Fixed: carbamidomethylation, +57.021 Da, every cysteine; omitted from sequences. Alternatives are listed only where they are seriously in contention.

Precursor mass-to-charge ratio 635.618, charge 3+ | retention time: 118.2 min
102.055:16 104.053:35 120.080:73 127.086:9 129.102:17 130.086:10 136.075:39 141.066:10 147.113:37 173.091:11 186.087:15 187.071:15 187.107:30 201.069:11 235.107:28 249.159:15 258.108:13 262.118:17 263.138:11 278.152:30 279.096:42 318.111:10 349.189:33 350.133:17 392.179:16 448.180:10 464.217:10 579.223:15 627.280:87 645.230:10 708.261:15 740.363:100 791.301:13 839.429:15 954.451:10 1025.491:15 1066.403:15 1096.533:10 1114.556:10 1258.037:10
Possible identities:
1) MDFNAETAADVLYDAMK: 0.99
Elemental formula: C82H125N19O29S2
Calculated mass: 1903.8332 Da
Matched intensity: 84%
Order not shown by the fragments: M1-A5
Peak identities:
* 147.113 = y1
* 278.152 = y2
* 349.189 = y3
* 464.217 = y4
* 627.280 = y5
* 740.363 = y6
* 839.429 = y7
* 954.451 = y8
* 1025.491 = y9
* 1096.533 = y10
* 579.223 = b5
* 708.261 = b6
* 1066.403 = b10
* 129.102 = y1-H2O
* 130.086 = y1-NH3
* 791.301 = b7-H2O
* 173.091 = int TA
* 186.087 = int NA
* 187.071 = int AD
* 258.108 = int AAD
* 262.118 = int FN
* 279.096 = int YD
* 318.111 = int DAM
* 350.133 = int YDA
* 392.179 = int LYD
* 448.180 = int DFNA
* 102.055 = imm. E
* 104.053 = imm. M
* 120.080 = imm. F
* 136.075 = imm. Y

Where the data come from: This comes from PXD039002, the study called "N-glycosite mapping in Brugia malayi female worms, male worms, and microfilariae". organism=Brugia malayi. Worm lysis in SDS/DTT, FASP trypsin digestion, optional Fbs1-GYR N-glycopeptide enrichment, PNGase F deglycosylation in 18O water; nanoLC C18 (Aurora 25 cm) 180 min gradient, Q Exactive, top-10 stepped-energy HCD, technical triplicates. Recorded for this sample: material: whole worms; time: adult female; treatment: PNGase F deglycosylation in 18O water; extract: total tryptic peptides (no enrichment). Proteolytic enzyme: trypsin. MS2 spectra: HCD, acquired on Q Exactive.